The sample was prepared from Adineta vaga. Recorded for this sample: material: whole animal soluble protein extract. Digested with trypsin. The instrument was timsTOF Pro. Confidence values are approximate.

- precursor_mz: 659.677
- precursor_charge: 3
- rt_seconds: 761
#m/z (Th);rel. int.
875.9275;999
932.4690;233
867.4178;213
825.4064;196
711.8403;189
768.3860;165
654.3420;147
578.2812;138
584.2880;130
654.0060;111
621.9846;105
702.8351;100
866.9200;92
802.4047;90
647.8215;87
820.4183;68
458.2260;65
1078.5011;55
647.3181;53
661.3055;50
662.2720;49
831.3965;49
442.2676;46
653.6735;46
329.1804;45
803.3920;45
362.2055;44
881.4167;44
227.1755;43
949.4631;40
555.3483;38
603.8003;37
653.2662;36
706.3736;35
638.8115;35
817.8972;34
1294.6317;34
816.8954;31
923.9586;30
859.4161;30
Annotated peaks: 875.9275 y15^2+, 932.4690 y16^2+, 867.4178 y15-NH3^2+, 825.4064 y14^2+, 711.8403 y12^2+, 768.3860 y13^2+, 654.3420 p-NH3^3+ isotope, 578.2812 y5, 584.2880 y15^3+, 654.0060 p-NH3^3+, 621.9846 y16^3+, 702.8351 y12-H2O^2+, 866.9200 y15-H2O^2+, 802.4047 y7-H2O, 820.4183 y7, 458.2260 TNIE internal, 1078.5011 y9, 647.3181 y11^2+, 442.2676 b4, 653.6735 p-H2O^3+, 329.1804 ITN internal, 803.3920 y7-NH3, 227.1755 b2, 949.4631 y8, 555.3483 b5, 603.8003 y10^2+, 706.3736 y6, 638.8115 y11-NH3^2+, 816.8954 y14-NH3^2+, 923.9586 y16-NH3^2+
Potential peptides:
#1 IITNIESKEENKSE[Methyl]NSK	toss-up, 50%
#2 IITNIESKEENKSENSK[Methyl]	long shot, 15%
#3 anything else	long shot, 35%
Neutral mass: 1976.009 Da